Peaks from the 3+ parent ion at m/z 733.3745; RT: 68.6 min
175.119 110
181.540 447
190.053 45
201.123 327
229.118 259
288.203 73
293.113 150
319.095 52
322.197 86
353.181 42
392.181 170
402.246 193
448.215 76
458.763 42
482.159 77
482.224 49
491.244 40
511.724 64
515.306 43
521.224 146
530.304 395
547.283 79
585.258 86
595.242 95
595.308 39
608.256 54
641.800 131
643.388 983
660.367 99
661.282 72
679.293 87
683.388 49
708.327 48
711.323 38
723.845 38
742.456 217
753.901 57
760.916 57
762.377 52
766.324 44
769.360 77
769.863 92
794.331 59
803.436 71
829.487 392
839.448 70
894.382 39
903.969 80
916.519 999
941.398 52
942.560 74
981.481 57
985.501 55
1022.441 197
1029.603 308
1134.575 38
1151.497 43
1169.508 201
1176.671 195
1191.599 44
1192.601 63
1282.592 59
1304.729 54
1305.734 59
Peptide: DLYESASQQFLSSVIQNLR
Confidence in the match: almost certain, 99%
Modified residues: none | Elemental formula: C96H152N26O33 | Calculated mass: 2197.1015 Da | Precursor error: +0.1 ppm | Explained intensity: 72% | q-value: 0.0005 | Source protein: 26S proteasome non-ATPase regulatory subunit 1 (PSMD1, Q99460) | Specificity: one end was not made by the enzyme | Stretches of unproven order: D1-L2
Peak labels: 175.119 [y1+] | 201.123 [a2+] | 229.118 [b2+] | 288.203 [y2+] | 293.113 [int(YE)] | 322.197 [y5++] | 392.181 [b3+] | 402.246 [y3+] | 458.763 [y8++] | 515.306 [y9++] | 521.224 [b4+] | 530.304 [y4+] | 608.256 [b5+] | 643.388 [y5+] | 661.282 [b6-H2O+] | 679.293 [b6+] | 742.456 [y6+] | 766.324 [b7+] | 829.487 [y7+] | 839.448 [y15++] | 894.382 [b8+] | 903.969 [y16++] | 916.519 [y8+] | 985.501 [y17++] | 1022.441 [b9+] | 1029.603 [y9+] | 1151.497 [b10-H2O+] | 1169.508 [b10+] | 1176.671 [y10+] | 1282.592 [b11+] | 1304.729 [y11+] | 1305.734 [y11+ iso1]

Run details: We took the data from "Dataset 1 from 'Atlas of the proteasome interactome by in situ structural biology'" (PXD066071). The sample derives from Homo sapiens. The sample: treatment: in situ SDA crosslinking with UV; fraction: SEC fraction 6. Protein cleavage by trypsin. The instrument was Orbitrap Eclipse.